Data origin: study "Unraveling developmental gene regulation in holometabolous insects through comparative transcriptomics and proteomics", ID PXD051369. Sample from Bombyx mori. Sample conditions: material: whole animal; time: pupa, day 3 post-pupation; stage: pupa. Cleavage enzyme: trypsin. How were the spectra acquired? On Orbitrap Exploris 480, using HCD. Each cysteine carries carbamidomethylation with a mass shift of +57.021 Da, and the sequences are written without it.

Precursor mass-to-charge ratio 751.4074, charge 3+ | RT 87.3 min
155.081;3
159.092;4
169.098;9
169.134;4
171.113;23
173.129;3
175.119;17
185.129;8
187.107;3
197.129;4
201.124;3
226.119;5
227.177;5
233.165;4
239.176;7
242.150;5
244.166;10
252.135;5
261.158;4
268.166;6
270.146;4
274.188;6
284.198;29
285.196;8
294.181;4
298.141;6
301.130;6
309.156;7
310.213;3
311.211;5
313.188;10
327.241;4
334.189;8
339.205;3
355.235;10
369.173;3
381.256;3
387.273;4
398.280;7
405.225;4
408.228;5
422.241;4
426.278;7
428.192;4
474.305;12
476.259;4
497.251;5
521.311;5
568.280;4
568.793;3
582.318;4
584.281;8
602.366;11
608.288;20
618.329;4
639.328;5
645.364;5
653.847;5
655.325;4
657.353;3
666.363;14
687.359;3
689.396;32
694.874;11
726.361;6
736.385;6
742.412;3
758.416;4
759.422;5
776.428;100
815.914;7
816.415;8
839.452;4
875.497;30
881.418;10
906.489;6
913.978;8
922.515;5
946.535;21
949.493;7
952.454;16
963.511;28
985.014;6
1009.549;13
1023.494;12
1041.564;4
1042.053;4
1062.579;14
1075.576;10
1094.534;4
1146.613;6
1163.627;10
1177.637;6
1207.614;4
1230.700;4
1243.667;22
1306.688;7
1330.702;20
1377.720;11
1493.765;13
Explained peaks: 175.119 y_1 +R | 274.188 y_2 +V | 387.273 y_3 +I | 474.305 y_4 +S | 602.366 y_5 +Q | 689.396 y_6 +S | 776.428 y_7 +S | 875.497 y_8 +V | 946.535 y_9 +A | 1075.576 y_10 +E | 1146.613 y_11 +A | 1243.667 y_12 +P | 1330.702 y_13 +S | 1493.765 y_14 +Y | 815.914 y_15++ +H | 913.978 y_17++ +PV | 949.493 y_18++ +A | 985.014 y_19++ +A | 1041.564 y_20++ +L | 171.113 b_2 +GL | 284.198 b_3 +L | 355.235 b_4 +A | 922.515 b_9 | 1009.549 b_10 +S | 1177.637 b_12 +PA | 1306.688 b_13 +E | 653.847 b_13++ | 1377.720 b_14 +A | 758.416 y_7-H2O | 327.241 a_4 | 169.098 internal AP | 169.134 internal PV-CO | 173.129 internal SI-CO | 185.129 internal LA | 187.107 internal VS | 197.129 internal PV | 201.124 internal SI | 227.177 internal LL | 268.166 internal APV | 298.141 internal PAE | 301.130 internal HY | 334.189 internal PVH | 339.205 internal AAPV | 405.225 internal APVH | 497.251 internal PVHY | 584.281 internal PVHYS | 816.415 y_15++ isotope
Rank 1: GLLAAPVHYSPAEAVSSQSIVR
Reliability: 0.99
Alternative assignments: none found
Precursor error: +1.9 ppm | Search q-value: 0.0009 | Neutral mass: 2251.200 Da